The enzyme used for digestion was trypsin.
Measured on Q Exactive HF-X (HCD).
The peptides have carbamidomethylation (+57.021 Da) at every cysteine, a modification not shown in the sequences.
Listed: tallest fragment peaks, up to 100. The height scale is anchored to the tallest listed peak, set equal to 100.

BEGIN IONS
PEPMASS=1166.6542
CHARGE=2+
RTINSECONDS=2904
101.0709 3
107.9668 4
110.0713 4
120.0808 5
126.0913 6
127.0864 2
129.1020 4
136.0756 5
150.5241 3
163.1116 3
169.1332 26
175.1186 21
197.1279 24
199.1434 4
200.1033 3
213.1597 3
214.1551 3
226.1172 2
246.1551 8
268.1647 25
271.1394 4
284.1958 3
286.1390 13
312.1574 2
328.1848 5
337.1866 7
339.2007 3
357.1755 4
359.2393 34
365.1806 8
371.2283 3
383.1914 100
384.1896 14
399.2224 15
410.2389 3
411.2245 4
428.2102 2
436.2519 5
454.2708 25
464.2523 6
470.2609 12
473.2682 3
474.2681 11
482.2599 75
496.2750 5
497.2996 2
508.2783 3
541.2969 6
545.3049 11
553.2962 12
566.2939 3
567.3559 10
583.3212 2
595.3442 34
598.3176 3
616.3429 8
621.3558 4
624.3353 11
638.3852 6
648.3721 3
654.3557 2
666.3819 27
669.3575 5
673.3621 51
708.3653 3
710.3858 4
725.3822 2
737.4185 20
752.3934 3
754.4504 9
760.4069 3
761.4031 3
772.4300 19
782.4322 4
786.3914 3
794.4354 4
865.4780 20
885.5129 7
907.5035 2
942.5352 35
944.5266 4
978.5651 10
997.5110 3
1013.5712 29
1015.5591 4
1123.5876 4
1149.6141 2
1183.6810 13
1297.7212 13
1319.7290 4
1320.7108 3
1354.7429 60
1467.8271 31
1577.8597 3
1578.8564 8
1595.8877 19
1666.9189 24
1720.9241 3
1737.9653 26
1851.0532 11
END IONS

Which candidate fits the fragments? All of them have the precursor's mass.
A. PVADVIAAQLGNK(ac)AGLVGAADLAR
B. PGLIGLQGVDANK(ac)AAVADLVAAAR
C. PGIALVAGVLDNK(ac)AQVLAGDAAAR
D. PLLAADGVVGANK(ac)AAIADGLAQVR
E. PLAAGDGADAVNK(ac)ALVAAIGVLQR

The peptide is PVADVIAAQLGNK(ac)AGLVGAADLAR (A).

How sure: very high, 99%
What each peak is: 175.1186: y1, 246.1551: y2, 359.2393: y3, 474.2681: y4, 545.3049: y5, 616.3429: y6, 673.3621: y7, 772.4300: y8, 885.5129: y9, 942.5352: y10, 1013.5712: y11, 1183.6810: y12, 1297.7212: y13, 1354.7429: y14, 1467.8271: y15, 1595.8877: y16, 1666.9189: y17, 1737.9653: y18, 1851.0532: y19, 197.1279: b2, 268.1647: b3, 383.1914: b4, 482.2599: b5, 595.3442: b6, 666.3819: b7, 737.4185: b8, 865.4780: b9, 978.5651: b10, 1149.6141: b12, 1319.7290: b13, 669.3575: y14-NH3++, 1577.8597: y16-H2O, 1578.8564: y16-NH3, 1720.9241: y18-NH3, 365.1806: b4-H2O, 464.2523: b5-H2O, 648.3721: b7-H2O, 169.1332: a2, 638.3852: a7, 200.1033: int AQ, 213.1597: int VI, 271.1394: int AAQ, 284.1958: int VIA, 286.1390: int VAD, 328.1848: int DVI, 399.2224: int ADVI, 101.0709: Q immonium, 126.0913: K(ac)-NH3 immonium